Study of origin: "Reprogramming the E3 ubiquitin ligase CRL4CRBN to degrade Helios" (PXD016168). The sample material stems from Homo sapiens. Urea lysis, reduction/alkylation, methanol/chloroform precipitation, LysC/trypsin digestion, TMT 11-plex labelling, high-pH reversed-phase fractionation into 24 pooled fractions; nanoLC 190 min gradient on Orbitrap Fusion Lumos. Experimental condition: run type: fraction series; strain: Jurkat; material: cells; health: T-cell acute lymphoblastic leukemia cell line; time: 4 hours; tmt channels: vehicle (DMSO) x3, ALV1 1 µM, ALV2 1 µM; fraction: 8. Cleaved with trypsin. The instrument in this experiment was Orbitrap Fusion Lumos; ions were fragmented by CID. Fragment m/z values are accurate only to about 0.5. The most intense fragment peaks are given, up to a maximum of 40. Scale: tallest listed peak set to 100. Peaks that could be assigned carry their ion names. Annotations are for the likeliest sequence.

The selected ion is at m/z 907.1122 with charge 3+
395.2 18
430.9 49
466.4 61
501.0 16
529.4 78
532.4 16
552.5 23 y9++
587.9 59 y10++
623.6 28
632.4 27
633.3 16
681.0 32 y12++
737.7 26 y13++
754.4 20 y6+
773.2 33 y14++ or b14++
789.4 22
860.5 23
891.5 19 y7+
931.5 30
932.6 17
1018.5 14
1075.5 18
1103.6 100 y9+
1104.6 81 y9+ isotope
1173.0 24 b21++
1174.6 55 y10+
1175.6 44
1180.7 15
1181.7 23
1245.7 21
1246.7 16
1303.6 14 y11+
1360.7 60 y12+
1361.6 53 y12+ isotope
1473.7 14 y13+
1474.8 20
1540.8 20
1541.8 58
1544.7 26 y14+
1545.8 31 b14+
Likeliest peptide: [TMT6plex]-SSAQEEASGVALGEAPDHSYESLR
Confidence: 0.90
Not ruled out: n/a
PTMs: a TMT 6/10/11-plex tag on the N-terminus | Chemical formula: C111[13C]4H180N31[15N]O44 | Precursor error: +7.8 ppm | Neutral mass: 2718.315 Da | Order not shown by the fragments: S1-V10, P16-D17, S19-E21, S22-R24